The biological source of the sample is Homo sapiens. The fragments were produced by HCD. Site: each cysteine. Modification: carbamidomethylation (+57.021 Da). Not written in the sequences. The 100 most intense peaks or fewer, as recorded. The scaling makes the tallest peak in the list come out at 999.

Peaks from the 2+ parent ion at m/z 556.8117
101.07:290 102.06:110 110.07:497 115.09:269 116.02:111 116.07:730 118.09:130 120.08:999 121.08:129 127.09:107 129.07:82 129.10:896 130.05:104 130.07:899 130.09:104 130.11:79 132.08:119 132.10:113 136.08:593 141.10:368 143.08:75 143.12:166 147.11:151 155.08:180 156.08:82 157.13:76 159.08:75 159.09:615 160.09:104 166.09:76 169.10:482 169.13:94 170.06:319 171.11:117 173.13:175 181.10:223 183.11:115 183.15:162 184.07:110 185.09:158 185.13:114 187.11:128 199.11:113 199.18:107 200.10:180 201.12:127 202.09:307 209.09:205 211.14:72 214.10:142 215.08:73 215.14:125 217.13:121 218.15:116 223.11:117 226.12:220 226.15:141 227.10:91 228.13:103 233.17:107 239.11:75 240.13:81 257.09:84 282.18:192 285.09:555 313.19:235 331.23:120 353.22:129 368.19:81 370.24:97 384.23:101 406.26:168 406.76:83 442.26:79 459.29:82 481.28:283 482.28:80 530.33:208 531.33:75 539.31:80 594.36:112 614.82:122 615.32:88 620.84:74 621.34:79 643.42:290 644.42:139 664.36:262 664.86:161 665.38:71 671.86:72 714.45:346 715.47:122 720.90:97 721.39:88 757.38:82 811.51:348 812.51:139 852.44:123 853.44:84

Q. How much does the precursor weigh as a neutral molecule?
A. First m/z − 1.00728, then × 2: 1111.609 Da.

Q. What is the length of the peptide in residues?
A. A total of 10 residues.

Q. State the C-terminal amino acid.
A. K (lysine).

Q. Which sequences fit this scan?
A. WDPALAQIAK
How sure: high, 99%

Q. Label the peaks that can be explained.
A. immonium Q = 101.07 | y1-18 = 129.10 | y1-17 = 130.09 | y1 = 147.11 | immonium W = 159.09 | immonium W iso1 = 160.09 | y2-17 = 201.12 | y2 = 218.15 | y3 = 331.23 | y8^2+ = 406.26 | y8^2+ iso1 = 406.76 | y4-17 = 442.26 | y4 = 459.29 | y5 = 530.33 | y5 iso1 = 531.33 | y6 = 643.42 | y6 iso1 = 644.42 | y7 = 714.45 | y8 = 811.51 | y8 iso1 = 812.51

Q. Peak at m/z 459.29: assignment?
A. That's y4 at m/z 459.29, in other words the last 4 residues (QIAK), charge 1+.

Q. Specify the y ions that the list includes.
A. y1, y2, y3, y4, y5, y6, y7 and y8.

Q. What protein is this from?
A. Glioma pathogenesis-related protein 1 (GLIPR1, P48060), residues 60 to 69.

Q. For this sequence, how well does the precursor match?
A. +5.6 ppm, based on a calculated m/z of 556.8086.